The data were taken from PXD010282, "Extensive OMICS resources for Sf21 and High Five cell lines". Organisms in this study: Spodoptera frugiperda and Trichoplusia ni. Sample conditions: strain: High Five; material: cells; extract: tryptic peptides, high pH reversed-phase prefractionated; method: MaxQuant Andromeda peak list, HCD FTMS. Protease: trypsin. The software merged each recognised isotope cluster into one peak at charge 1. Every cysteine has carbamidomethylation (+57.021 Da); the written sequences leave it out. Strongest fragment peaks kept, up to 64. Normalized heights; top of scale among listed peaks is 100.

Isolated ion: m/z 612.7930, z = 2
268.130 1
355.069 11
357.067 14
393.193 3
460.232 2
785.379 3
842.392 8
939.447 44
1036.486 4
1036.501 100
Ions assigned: {"268.130": "b3-H2O", "393.193": "y7++", "460.232": "y4", "785.379": "y7", "842.392": "y8", "939.447": "y9", "1036.501": "y10"}
Best candidate: STPPGPNNPGMR
Reliability: fairly confident
PTMs: none; Chemical formula: C50H81N17O17S; Bond coverage: 5 of 11